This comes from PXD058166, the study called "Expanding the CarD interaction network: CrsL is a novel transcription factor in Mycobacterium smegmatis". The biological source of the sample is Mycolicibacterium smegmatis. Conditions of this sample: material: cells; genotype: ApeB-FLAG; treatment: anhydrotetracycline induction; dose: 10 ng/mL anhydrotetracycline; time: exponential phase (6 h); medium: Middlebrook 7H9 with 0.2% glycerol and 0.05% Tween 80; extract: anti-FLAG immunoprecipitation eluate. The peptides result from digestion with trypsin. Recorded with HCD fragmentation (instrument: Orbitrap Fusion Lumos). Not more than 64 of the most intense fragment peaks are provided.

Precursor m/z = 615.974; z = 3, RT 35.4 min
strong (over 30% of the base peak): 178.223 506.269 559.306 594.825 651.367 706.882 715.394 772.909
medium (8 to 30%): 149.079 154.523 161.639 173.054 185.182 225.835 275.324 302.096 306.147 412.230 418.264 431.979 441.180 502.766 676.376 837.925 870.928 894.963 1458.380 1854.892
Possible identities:
- DGEDQIALRGDAVYAPR - 99%
Modifications: none; Formula: C78H124N24O28; Monoisotopic mass: 1844.9017 Da; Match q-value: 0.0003; Protein match: Polyketide synthase (pks, Q3L885); Protein's organism: Mycolicibacterium smegmatis; Order not fixed by the main ion series: D1-G2, R9-D11, A12-V13, Y14-R17
Fragment matches:
594.825 y11²⁺
772.909 y14²⁺
651.367 y12²⁺
715.394 y13²⁺
506.269 y4
706.882 y13-NH3²⁺
559.306 y10²⁺
676.376 y6
302.096 b3
502.766 y9²⁺
173.054 b2